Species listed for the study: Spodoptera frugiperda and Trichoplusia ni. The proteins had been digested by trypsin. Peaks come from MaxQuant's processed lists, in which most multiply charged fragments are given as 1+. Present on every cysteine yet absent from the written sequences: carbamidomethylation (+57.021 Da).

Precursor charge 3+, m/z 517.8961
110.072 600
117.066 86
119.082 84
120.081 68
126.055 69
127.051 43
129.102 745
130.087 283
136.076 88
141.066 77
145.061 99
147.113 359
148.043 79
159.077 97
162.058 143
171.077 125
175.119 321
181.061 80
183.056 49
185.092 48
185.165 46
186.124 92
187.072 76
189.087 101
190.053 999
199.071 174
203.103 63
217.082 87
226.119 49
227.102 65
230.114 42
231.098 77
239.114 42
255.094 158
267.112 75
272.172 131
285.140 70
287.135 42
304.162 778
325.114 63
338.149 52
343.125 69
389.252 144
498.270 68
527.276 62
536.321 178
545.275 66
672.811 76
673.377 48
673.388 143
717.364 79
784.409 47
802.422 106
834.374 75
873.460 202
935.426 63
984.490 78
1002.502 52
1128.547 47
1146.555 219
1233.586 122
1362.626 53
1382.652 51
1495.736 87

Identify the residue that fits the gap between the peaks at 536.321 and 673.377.
The gap equals 137.056 and corresponds to histidine (H), which has a residue mass of 137.059.

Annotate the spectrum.
110.072 Imm-H, 117.066 internal SG-CO, 120.081 Imm-F, 127.051 internal SG-H2O, 129.102 y1-H2O, 130.087 y1-NH3, 145.061 internal SG, 147.113 y1, 162.058 a1, 186.124 internal GK, 189.087 internal ES-CO, 190.053 b1, 199.071 internal ES-H2O, 217.082 internal ES, 338.149 internal AEH, 389.252 y4, 536.321 y5, 545.275 y10++, 672.811 y13-H2O++, 673.377 y6, 784.409 y7-H2O, 802.422 y7, 873.460 y8, 984.490 y9-H2O, 1002.502 y9, 1128.547 y11-H2O, 1146.555 y11, 1233.586 y12, 1362.626 y13

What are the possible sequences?
[+42.0106]-M[+15.9949]ESGSEAEHFGGKK
Est. probability: 99%

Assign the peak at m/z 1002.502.
The peak at m/z 1002.502 is the ion y9, which here means the last 9 residues (EAEHFGGKK), charge 1+.

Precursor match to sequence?
m/z (calc) = 517.8963; error = -0.4 ppm.

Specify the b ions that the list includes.
b1.